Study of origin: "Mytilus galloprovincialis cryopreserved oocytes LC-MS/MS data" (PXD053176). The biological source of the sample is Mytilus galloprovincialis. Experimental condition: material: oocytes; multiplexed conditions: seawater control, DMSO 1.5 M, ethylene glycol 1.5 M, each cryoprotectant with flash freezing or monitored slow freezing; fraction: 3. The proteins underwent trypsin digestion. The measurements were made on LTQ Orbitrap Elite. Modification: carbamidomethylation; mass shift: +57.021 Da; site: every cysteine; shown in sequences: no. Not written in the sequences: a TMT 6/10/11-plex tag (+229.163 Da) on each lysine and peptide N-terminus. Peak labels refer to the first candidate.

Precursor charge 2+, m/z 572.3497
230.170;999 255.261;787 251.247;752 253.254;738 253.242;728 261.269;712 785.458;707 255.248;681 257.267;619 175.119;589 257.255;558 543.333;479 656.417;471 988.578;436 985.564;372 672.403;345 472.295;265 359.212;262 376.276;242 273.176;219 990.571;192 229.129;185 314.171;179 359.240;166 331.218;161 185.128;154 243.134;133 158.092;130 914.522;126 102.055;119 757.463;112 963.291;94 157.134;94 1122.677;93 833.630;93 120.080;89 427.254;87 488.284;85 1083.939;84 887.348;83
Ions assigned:
m/z 102.06: Imm-E
m/z 158.09: y(1)-NH3
m/z 175.12: y(1)
m/z 229.13: y(2)-NH3
m/z 230.17: intact tag
m/z 314.17: internal-ALE
m/z 331.22: a(1)
m/z 359.21: b(1)
m/z 359.24: y(3)
m/z 427.25: internal-IALE
m/z 472.30: b(2)
m/z 488.28: y(4)
m/z 543.33: b(3)
m/z 656.42: b(4)
m/z 672.40: y(6)
m/z 757.46: a(5)
m/z 785.46: b(5)
Leading candidate: EIALELAR
ID confidence: 50%
Competing matches: EIALEIAR [50%]
These differ only by I and L, which have the same mass.